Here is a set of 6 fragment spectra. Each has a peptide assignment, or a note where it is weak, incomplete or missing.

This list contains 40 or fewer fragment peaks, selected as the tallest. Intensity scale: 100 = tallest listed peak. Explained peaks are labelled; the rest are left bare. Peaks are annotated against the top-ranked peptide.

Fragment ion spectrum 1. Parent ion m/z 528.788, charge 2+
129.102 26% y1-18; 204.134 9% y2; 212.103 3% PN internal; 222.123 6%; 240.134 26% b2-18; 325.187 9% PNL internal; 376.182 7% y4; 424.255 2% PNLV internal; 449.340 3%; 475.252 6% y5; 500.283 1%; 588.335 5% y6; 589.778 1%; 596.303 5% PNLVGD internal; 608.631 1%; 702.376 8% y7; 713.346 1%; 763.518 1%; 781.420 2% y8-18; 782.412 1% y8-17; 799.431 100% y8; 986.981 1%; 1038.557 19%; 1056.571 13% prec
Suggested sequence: EKPNLVGDGK - almost certain

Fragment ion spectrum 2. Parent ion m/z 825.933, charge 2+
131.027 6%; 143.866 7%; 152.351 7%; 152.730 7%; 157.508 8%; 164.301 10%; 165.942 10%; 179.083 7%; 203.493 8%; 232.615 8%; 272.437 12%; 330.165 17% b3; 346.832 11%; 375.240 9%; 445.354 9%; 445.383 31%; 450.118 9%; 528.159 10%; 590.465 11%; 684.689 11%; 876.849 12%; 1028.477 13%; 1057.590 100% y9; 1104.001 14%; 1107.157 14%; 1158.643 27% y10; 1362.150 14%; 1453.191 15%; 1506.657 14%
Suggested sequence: SEIYTPETLSLIER - about even

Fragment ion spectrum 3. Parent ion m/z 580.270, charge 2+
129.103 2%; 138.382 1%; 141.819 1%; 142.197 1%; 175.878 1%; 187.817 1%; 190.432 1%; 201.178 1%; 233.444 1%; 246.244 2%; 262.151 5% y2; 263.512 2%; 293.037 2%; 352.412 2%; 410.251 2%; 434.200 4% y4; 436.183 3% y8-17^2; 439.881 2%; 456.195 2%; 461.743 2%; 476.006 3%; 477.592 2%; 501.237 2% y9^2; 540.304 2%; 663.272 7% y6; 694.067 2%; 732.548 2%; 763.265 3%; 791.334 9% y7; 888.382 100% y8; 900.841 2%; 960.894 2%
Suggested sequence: ASLPQNDGDSR - almost certain

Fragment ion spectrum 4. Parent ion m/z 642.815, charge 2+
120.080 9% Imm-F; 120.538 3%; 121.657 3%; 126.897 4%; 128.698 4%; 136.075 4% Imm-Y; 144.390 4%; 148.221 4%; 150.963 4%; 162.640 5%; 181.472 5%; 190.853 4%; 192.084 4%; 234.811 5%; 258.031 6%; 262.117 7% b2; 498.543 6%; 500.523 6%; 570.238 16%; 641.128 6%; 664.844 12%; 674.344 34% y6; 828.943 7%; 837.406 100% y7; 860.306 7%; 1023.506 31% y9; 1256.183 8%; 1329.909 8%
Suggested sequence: FNSVYSSPLDR - highly likely

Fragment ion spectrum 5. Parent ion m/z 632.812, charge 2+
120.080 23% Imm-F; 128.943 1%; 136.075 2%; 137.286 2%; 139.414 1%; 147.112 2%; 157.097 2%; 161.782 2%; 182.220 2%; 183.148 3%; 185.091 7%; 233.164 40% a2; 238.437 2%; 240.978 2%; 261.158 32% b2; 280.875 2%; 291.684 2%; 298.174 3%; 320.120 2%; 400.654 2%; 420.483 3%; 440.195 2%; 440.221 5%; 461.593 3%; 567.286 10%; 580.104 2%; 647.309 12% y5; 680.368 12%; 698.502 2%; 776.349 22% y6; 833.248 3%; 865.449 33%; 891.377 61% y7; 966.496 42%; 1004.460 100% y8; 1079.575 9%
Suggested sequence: FLLDENETQR - highly likely

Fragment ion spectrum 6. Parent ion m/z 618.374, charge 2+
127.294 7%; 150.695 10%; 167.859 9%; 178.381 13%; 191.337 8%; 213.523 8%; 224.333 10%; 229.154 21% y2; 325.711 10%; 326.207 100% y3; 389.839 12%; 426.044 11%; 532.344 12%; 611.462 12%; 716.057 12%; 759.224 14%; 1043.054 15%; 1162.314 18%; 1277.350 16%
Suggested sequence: SPVIITWLPPL - about even

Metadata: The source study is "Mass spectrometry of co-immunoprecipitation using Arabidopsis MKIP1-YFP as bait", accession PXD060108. In terms of species, the sample is from Arabidopsis thaliana. Cleaved with trypsin. The mass spectrometer was Q Exactive. The software merged each recognised isotope cluster into one peak at charge 1.